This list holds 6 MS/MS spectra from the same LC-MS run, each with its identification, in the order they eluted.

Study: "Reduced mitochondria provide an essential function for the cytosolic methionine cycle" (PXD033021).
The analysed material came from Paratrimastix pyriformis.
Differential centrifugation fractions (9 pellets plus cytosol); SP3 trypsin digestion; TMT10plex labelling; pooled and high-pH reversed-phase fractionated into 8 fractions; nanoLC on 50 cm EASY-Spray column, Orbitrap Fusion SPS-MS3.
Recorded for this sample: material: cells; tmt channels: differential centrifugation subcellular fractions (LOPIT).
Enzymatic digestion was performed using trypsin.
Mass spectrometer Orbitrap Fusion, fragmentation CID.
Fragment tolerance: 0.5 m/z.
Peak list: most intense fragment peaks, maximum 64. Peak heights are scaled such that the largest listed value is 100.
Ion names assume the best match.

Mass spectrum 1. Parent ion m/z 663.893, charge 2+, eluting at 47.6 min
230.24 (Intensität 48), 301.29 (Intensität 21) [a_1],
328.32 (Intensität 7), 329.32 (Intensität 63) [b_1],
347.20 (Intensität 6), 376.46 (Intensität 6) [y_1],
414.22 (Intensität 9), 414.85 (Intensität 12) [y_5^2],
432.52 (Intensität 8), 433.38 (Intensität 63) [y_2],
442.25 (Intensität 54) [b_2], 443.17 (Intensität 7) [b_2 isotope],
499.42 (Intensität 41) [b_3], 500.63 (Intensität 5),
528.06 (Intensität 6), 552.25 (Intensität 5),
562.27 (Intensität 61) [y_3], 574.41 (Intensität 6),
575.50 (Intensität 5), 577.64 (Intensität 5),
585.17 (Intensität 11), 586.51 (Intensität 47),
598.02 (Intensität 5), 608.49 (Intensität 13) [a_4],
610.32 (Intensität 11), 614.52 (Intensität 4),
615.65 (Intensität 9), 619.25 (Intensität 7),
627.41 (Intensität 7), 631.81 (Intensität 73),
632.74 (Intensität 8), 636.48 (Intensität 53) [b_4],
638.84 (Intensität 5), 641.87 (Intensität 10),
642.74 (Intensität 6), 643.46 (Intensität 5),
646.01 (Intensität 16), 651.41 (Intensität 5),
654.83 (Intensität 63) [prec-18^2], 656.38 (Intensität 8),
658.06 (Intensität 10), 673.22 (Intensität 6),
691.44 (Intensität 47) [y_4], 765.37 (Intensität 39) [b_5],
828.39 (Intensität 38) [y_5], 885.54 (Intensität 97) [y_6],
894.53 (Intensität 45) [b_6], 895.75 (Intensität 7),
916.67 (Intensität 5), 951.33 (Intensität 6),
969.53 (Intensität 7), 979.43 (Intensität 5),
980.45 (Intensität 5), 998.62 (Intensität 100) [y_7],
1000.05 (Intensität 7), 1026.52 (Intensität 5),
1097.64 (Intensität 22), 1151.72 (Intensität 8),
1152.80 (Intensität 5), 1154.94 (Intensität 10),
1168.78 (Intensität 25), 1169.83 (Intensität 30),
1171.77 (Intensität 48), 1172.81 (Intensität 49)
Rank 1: (tmt)-VIGHEEGK(tmt) (confident)

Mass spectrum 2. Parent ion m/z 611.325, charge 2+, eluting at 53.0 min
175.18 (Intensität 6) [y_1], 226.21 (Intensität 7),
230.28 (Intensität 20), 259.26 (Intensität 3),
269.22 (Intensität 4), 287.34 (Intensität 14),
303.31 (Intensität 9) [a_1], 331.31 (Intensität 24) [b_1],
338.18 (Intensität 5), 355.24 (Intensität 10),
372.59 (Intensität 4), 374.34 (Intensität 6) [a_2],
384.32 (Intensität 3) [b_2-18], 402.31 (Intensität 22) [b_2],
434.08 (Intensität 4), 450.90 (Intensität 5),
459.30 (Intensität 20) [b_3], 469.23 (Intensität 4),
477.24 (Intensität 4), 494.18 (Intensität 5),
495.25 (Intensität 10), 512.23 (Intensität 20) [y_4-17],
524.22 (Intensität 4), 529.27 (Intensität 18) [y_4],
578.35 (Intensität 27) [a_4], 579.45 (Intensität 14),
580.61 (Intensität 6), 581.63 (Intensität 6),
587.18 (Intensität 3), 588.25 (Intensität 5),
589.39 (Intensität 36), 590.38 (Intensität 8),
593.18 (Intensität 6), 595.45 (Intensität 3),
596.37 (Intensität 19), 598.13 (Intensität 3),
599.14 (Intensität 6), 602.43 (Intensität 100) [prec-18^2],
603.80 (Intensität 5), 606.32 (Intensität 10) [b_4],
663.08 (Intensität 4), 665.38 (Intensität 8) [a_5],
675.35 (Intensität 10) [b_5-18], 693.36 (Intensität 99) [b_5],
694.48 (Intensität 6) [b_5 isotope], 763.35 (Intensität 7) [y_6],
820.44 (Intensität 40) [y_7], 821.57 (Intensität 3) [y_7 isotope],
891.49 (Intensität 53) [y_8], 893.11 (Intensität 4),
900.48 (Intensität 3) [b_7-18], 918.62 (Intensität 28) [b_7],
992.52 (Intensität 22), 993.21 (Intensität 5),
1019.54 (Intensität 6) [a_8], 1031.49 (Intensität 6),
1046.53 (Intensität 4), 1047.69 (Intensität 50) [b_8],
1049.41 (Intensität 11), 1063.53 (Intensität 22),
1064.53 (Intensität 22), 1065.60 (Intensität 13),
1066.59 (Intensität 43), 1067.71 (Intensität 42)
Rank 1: (tmt)-TAGFSPQER (confident)

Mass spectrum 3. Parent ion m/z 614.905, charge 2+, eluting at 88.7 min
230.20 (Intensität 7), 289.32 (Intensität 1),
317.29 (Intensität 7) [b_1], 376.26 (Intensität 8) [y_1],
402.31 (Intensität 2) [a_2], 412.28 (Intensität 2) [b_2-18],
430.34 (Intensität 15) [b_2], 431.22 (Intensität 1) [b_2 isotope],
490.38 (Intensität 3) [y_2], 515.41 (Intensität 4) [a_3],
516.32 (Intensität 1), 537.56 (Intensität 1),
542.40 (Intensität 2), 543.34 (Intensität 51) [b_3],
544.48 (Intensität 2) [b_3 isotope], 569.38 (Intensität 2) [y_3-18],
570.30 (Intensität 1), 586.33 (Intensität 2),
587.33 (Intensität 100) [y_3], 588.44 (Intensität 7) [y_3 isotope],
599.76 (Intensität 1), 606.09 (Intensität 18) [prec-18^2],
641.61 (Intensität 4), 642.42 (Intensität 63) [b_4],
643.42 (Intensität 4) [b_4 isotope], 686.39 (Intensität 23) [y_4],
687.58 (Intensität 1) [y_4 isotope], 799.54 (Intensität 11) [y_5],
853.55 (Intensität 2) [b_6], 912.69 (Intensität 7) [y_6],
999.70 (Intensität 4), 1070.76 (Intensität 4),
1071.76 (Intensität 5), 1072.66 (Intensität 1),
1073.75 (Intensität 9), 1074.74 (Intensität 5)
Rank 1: (tmt)-SLLVPNK(tmt) (confident)

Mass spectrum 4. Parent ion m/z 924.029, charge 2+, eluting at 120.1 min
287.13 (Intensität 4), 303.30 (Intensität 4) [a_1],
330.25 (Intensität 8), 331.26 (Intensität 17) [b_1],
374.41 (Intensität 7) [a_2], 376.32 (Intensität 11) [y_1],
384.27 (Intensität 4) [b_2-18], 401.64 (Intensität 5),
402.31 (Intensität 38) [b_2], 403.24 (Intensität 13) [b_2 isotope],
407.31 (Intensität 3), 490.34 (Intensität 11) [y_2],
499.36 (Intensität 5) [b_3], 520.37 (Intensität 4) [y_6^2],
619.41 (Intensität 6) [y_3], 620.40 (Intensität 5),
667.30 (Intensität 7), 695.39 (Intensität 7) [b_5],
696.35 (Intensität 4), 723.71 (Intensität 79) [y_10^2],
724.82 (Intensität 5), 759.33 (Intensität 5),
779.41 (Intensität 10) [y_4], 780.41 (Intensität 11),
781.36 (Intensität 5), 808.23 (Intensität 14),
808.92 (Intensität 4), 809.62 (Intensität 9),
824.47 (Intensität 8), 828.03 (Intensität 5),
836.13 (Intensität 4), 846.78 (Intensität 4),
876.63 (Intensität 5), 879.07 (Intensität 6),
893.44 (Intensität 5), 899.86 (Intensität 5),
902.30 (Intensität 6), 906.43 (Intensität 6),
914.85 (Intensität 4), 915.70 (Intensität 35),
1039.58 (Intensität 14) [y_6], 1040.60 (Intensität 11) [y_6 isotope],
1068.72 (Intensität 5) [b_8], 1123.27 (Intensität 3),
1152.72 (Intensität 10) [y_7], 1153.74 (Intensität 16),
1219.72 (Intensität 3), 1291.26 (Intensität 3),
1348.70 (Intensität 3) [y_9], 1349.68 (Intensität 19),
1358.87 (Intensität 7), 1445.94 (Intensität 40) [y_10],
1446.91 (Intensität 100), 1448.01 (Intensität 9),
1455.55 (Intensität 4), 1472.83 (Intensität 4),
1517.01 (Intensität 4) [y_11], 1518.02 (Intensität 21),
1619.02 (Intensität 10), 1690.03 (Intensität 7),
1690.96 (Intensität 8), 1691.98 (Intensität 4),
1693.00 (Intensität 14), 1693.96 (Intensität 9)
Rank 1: (tmt)-TAPPVLIFC(cam)ENK(tmt) (confident)

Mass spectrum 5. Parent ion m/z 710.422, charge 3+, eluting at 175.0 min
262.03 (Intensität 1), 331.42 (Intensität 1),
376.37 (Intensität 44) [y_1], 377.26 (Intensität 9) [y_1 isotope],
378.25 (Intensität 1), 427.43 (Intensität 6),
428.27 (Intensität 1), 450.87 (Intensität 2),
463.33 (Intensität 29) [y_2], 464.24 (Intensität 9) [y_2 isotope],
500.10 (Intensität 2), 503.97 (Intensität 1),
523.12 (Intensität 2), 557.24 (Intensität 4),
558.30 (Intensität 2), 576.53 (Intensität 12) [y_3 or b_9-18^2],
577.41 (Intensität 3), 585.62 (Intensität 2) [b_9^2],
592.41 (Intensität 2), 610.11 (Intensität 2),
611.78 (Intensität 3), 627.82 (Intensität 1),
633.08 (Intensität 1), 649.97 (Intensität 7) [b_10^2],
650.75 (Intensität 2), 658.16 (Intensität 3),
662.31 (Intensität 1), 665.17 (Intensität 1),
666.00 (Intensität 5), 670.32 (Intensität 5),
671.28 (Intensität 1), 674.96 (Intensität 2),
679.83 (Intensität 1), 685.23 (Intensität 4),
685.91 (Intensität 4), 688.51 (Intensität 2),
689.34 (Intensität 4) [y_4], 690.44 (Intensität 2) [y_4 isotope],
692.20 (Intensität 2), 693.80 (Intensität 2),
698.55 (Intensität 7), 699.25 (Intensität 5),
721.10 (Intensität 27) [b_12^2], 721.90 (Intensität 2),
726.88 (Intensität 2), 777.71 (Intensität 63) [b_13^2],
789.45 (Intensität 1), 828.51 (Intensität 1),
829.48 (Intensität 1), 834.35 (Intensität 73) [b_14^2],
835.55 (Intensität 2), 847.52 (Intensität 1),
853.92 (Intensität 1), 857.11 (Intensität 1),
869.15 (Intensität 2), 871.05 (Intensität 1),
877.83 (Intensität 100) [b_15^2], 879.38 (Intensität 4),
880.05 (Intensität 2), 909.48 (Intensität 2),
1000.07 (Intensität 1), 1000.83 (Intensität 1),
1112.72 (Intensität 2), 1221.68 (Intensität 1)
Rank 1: (tmt)-EADLLEVIGEAAILSK(tmt) (fairly confident)

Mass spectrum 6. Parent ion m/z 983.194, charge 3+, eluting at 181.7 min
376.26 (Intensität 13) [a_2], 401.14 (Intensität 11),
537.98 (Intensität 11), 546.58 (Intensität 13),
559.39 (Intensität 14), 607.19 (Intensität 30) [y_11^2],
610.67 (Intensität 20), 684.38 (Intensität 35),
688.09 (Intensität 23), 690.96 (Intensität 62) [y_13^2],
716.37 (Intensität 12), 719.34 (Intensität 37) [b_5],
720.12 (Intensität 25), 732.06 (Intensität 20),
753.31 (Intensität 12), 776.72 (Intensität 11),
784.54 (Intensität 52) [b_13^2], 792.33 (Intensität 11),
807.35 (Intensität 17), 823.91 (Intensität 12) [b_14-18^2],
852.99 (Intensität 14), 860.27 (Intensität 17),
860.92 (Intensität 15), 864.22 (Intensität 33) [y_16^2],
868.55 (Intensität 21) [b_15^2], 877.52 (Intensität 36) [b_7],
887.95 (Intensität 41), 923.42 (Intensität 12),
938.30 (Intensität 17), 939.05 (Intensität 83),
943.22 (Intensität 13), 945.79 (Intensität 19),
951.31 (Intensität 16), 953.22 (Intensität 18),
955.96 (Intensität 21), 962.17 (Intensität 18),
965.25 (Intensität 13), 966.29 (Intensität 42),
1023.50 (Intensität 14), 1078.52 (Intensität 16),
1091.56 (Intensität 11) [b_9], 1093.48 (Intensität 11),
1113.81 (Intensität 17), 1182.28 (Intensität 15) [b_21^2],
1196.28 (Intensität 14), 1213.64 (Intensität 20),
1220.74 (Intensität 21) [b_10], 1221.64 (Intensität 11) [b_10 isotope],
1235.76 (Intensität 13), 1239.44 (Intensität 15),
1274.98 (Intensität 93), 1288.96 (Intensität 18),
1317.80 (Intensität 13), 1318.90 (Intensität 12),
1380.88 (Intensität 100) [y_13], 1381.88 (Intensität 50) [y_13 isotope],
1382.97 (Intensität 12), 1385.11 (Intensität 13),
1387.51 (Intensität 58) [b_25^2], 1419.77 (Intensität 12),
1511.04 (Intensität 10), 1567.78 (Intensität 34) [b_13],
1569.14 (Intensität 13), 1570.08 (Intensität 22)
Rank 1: (tmt)-SSSEVSATLEM(ox)AEPAPFAQALIALIR (fairly confident)